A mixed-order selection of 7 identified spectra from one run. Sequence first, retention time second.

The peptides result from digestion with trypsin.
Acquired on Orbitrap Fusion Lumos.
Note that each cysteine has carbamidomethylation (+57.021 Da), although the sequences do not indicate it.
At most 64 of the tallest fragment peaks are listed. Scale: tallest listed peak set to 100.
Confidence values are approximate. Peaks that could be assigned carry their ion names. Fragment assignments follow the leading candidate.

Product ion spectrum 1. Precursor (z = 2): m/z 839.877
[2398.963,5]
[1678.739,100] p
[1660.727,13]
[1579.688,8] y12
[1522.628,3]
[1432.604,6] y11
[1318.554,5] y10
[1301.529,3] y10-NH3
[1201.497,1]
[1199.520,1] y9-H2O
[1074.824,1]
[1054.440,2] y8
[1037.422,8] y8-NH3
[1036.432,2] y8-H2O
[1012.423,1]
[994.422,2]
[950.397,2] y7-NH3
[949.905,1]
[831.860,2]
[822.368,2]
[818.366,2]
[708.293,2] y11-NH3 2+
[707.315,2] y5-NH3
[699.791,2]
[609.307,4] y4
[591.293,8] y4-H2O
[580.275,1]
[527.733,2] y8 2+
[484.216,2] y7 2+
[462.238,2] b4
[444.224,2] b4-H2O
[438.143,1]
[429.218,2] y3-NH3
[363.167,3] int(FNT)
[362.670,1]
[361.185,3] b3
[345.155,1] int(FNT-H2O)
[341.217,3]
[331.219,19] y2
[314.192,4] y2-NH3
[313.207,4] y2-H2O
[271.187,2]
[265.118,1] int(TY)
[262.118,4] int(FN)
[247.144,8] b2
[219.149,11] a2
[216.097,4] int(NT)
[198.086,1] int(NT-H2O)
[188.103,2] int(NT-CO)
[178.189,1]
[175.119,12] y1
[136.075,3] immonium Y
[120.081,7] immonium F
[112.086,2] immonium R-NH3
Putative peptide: VFNTYSNEDYDRR (prob. 99%)
tR = 5.7 min

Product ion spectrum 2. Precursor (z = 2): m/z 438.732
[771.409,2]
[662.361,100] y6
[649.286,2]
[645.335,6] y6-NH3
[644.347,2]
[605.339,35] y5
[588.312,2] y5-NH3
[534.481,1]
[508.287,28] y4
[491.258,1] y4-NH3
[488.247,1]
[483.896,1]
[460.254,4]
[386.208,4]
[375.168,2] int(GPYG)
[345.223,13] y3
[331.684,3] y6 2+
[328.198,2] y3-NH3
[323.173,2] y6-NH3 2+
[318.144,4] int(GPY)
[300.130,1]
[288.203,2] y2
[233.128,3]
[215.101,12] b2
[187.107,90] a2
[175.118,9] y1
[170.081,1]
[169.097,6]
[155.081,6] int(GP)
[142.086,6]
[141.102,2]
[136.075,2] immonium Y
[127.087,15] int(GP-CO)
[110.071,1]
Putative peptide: DVGPYGIR (prob. 99%)
tR = 8.0 min

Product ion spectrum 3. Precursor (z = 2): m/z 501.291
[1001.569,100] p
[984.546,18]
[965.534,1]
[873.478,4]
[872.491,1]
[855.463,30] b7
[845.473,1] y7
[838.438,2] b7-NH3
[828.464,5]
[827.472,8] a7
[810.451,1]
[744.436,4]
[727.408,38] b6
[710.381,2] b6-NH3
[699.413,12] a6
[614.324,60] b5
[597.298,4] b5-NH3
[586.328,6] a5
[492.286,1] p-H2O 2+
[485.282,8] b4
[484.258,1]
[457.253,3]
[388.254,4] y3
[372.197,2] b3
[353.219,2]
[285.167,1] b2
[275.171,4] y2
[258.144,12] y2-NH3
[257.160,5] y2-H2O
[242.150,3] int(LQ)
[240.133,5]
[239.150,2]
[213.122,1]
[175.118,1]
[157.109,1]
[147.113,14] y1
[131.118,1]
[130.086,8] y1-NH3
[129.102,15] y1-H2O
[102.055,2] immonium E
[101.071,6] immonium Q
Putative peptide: RQSLELQK (prob. 99%)
tR = 3.3 min

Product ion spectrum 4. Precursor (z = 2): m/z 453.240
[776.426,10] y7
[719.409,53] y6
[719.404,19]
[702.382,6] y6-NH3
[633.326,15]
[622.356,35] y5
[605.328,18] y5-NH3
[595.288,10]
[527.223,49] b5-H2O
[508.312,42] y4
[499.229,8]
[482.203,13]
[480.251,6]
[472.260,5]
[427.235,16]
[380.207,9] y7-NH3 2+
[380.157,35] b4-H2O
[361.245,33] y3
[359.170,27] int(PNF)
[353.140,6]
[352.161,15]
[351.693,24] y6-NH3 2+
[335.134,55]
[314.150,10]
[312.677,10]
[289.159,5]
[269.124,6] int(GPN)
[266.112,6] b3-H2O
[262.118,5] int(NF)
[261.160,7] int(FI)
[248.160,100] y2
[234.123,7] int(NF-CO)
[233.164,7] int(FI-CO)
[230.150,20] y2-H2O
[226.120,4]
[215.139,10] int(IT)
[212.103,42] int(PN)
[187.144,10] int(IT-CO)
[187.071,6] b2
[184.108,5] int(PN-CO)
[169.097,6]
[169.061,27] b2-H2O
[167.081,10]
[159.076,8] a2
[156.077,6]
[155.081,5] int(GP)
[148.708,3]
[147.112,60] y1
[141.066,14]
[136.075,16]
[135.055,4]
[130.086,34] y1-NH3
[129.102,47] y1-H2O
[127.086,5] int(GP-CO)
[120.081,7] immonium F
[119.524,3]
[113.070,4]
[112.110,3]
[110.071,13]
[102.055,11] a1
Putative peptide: EGPNFITK (prob. 99%)
tR = 6.9 min

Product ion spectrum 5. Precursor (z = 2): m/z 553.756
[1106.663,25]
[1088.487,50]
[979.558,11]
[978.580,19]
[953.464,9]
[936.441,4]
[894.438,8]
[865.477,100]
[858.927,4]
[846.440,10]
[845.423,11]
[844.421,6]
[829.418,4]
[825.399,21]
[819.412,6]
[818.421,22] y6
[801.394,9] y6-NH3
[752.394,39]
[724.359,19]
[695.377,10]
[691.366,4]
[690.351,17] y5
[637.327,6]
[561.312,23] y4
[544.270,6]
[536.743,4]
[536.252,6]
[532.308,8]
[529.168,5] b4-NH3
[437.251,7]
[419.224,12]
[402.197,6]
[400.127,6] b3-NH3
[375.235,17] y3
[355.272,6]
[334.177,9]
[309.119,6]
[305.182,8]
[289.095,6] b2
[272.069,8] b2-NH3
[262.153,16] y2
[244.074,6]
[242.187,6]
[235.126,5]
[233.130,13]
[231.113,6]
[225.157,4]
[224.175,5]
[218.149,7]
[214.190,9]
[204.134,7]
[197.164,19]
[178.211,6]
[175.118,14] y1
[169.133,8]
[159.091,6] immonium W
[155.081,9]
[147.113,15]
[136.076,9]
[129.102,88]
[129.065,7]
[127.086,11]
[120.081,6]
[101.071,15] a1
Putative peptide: QCQEWLSR (prob. 99%)
tR = 6.5 min

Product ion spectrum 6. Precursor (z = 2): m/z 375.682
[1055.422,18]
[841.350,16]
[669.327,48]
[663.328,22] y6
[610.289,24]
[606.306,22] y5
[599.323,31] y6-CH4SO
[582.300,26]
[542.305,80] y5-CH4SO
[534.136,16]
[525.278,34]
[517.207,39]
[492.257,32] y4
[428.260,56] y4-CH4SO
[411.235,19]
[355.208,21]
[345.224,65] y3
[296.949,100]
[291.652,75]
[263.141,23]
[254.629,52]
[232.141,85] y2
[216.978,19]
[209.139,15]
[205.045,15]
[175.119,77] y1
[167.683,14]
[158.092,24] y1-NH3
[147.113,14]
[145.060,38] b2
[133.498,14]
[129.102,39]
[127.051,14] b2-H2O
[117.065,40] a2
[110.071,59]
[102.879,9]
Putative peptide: SGNM[Oxidation]LGR (prob. 98%)
tR = 2.8 min

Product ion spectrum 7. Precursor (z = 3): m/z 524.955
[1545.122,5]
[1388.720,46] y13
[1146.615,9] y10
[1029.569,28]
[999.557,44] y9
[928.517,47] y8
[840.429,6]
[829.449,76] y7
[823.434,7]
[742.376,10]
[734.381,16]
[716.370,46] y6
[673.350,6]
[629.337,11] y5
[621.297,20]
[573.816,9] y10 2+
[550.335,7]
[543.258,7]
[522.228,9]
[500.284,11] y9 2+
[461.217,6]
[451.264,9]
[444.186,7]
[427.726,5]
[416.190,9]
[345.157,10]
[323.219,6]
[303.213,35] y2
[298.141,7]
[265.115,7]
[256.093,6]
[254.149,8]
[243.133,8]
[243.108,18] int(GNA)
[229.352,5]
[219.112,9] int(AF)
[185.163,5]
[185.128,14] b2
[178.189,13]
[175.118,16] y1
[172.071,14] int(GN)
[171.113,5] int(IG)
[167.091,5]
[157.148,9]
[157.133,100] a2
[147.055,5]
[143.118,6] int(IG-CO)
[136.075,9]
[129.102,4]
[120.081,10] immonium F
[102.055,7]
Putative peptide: AIGNAFAVLSNPDKR (prob. 99%)
tR = 9.8 min